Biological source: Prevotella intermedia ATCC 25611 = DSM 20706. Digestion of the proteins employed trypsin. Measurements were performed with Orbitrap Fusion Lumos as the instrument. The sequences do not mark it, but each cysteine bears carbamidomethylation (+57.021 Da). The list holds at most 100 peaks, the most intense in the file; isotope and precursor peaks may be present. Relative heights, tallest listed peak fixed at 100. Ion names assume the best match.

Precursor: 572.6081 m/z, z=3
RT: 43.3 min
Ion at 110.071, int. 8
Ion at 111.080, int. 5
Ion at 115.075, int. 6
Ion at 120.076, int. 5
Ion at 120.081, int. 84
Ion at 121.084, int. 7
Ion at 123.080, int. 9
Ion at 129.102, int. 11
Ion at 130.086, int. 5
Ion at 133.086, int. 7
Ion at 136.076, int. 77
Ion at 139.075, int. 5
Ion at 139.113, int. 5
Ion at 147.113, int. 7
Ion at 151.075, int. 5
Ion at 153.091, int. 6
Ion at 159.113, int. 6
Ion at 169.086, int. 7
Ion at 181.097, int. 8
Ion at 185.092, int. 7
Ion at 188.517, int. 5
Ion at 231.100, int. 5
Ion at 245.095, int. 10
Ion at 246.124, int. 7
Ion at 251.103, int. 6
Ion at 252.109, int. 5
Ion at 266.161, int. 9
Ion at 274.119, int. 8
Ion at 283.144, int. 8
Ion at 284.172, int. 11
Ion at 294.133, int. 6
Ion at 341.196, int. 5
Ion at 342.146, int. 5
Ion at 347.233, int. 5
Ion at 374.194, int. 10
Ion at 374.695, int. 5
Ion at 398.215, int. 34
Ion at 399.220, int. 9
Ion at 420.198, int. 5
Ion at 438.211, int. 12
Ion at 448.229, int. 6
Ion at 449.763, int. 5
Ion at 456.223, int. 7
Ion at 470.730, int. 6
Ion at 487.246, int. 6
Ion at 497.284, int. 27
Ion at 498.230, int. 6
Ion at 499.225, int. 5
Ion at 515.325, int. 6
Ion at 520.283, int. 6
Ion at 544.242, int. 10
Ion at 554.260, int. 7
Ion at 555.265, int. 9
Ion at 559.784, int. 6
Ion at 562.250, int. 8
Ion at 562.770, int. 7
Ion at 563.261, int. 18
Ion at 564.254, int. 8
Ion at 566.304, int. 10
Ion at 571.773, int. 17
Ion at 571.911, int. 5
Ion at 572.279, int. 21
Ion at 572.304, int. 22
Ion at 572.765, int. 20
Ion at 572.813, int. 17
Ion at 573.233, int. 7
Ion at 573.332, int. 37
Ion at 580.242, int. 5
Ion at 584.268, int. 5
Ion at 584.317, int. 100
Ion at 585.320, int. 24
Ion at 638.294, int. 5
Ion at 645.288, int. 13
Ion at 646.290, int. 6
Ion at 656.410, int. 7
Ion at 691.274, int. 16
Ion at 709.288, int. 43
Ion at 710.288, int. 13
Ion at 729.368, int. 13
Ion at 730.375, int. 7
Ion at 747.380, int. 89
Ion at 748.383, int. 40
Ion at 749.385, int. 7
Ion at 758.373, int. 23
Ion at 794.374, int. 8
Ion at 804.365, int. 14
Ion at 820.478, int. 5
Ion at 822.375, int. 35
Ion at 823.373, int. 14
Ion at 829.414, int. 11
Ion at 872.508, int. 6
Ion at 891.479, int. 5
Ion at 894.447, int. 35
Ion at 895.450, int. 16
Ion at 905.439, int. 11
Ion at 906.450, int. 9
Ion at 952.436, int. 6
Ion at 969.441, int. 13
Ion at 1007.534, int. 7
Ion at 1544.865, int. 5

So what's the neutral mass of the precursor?
1714.802 Da [(m/z − 1.00728) × 3].

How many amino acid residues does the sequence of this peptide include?
It contains 15 residues.

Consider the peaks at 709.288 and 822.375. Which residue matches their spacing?
The difference is 113.087, which corresponds to leucine or isoleucine (L/I), residue mass 113.084.

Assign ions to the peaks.
147.11: y1 +K, 284.17: y2 +H, 341.20: y3 +G, 398.22: y4 +G, 497.28: y5 +V, 584.32: y6 +S, 747.38: y7 +Y, 374.19: y7 2+, 894.45: y8 +F, 1007.53: y9 +L, 245.10: b2 +M[+15.9949]P, 580.24: b5 +SFT, 709.29: b6 +E, 822.38: b7 +L, 969.44: b8 +F, 129.10: y1-H2O, 130.09: y1-NH3, 266.16: y2-H2O, 566.30: y6-H2O, 729.37: y7-H2O, 559.78: y10-H2O 2+, 181.10: b2-CH4SO, 645.29: b6-CH4SO, 691.27: b6-H2O, 758.37: b7-CH4SO, 804.37: b7-H2O, 905.44: b8-CH4SO, 794.37: a7, 185.09: int(PS), 231.10: int(TE), 251.10: int(YS), 252.11: int(GGH), 562.25: int(PSFTE), 110.07: imm H, 120.08: imm F, 136.08: imm Y, 121.08: imm F iso1, 374.70: y7 2+ iso1, 399.22: y4 iso1, 585.32: y6 iso1, 646.29: b6-CH4SO iso1, 710.29: b6 iso1, 730.38: y7-H2O iso1, 748.38: y7 iso1, 749.39: y7 iso2, 823.37: b7 iso1, 895.45: y8 iso1, 906.45: b8-CH4SO iso1

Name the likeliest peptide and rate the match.
M[+15.9949]PSFTELFYSVGGHK - 99%